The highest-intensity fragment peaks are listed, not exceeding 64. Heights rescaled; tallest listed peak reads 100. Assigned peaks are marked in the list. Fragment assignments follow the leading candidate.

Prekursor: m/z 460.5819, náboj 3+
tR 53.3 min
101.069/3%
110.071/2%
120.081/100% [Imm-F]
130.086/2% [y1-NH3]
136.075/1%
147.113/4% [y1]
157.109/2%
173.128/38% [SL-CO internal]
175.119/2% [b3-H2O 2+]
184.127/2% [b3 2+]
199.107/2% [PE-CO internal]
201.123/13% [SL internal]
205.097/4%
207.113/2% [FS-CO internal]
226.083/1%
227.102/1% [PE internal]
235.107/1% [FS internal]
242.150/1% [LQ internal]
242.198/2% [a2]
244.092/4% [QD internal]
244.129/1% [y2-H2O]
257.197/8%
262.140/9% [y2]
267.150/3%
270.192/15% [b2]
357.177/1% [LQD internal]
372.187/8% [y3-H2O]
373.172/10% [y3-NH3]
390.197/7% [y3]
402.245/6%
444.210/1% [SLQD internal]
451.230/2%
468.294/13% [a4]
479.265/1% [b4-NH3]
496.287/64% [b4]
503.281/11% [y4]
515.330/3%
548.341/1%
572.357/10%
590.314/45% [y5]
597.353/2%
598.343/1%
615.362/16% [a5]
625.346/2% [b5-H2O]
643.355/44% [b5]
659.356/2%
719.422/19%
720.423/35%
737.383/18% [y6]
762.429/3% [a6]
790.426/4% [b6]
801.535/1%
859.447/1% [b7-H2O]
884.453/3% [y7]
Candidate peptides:
- RLPEFFSLQDK 99%
Modified residues: none | Elemental formula: C64H98N16O18 | Calculated mass: 1378.7245 Da | Bonds covered: 9 of 10 | Protein's organism: Sordaria macrospora | Measured neutral mass: 1378.724 Da | Order not shown by the fragments: R1-L2

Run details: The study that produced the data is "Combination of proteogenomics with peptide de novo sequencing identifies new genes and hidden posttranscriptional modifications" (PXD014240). Taxon: Sordaria macrospora. Sample conditions: strain: R19027 (wild type); genotype: wild type; genome: PRJNA391581; material: mycelium; time: 7 days; medium: BMM liquid medium; method: trypsin digestion, pH 8. The proteins were cleaved with trypsin.